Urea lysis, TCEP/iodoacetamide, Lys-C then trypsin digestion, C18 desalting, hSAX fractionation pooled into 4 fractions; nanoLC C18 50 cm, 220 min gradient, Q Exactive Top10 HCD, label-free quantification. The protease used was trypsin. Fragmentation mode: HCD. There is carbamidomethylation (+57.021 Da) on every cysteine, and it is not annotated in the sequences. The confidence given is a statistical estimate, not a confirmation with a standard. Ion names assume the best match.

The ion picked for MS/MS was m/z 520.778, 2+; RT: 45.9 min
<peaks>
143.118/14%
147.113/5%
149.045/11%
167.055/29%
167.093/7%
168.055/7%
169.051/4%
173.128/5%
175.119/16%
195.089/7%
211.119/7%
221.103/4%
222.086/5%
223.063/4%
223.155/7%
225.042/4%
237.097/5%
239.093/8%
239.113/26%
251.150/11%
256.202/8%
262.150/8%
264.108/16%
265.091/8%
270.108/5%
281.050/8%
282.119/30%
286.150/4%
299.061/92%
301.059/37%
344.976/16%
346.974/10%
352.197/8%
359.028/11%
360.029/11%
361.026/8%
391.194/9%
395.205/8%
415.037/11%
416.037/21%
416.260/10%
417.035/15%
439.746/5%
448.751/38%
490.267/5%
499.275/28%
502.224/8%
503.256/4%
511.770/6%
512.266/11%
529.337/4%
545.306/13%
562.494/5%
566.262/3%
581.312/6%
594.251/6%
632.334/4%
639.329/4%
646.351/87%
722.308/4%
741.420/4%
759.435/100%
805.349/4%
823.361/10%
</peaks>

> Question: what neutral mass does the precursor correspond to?
Using (m/z − 1.00728) × 2, the mass is 1039.541 Da.

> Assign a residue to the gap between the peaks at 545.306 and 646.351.
Gap of 101.045 observed, consistent with residue mass 101.048 for threonine (T).

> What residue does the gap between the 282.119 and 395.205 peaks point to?
The match is leucine or isoleucine (L/I): gap 113.086, residue mass 113.084.

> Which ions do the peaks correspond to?
175.119 is y1+, 416.260 is y3+, 545.306 is y4+, 646.351 is y5+, 759.435 is y6+, 448.751 is y7++, 282.119 is b2+, 395.205 is b3+, 286.150 is y2-NH3+, 741.420 is y6-H2O+, 439.746 is y7-H2O++, 264.108 is b2-H2O+, 511.770 is p-H2O++, 512.266 is p-NH3++, 352.197 is int. HLT

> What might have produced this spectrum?
1. [+43.0058]-THLTELQR	99%

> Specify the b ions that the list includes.
b2 and b3.

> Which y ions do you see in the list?
y1, y3, y4, y5, y6 and y7.

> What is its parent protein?
2-oxoglutarate dehydrogenase complex component E1 (OGDH, Q02218), residues 1001 to 1008.

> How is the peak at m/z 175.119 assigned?
Peak at m/z 175.119, assigned y1+: the last residue (R), charge 1+.